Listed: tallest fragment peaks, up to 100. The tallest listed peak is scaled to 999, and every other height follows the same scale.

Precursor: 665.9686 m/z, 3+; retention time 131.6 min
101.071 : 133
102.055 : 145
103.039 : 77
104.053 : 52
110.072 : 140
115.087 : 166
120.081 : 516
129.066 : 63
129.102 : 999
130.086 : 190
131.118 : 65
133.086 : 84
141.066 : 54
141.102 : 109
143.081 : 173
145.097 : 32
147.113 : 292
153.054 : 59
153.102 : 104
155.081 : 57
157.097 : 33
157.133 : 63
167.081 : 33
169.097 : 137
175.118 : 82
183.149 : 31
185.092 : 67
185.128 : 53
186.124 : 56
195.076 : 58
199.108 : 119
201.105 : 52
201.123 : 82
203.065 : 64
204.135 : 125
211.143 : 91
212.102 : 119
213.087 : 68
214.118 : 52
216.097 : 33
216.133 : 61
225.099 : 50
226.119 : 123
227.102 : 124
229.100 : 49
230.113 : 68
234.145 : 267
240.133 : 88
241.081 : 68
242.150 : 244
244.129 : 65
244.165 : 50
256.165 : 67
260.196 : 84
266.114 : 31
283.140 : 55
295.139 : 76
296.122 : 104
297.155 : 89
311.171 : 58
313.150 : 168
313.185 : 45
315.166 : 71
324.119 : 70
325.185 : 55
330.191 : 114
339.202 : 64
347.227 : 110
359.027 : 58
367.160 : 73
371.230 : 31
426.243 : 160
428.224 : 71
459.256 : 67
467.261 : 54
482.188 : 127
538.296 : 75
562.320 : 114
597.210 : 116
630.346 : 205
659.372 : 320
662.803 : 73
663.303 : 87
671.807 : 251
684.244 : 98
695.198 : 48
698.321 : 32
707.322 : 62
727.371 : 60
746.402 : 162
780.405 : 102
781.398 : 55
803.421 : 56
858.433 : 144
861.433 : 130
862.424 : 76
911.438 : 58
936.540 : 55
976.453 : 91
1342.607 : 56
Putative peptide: AALQTAPES[Phospho]ADDSPSQLSK (confidence 95%)
Modified residues: phosphorylation on S9
Calculated mass: 1994.8834 Da
Precursor error: +0.3 ppm
Intensity explained: 41%
Backbone bonds with an ion: 10 of 18
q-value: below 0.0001
Organism: Homo sapiens
Neutral mass: 1994.884 Da
Peak annotations:
101.071  immonium Q
102.055  immonium E
115.087  a2
129.102  y1-H2O
130.086  y1-NH3
143.081  b2
147.113  y1
216.133  y2-H2O
234.145  y2
256.165  b3
295.139  internal PSQ-H2O
313.150  internal PSQ
313.185  internal ALQ
330.191  y6++
347.227  y3
467.261  b5-H2O
538.296  b6-H2O
562.320  y5
659.372  y6
671.807  y13-H3PO4++
707.322  y14-H3PO4++
746.402  y7
861.433  y8
976.453  y9
1342.607  y13-H3PO4

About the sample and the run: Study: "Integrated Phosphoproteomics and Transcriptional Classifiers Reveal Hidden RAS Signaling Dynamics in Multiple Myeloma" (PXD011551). Sample origin: Homo sapiens. Sample details: health: multiple myeloma; strain: AMO-1; extract: phosphopeptide enrichment (Fe3+-IMAC). The proteins had been digested by trypsin. Which instrument and fragmentation? Q Exactive Plus and HCD.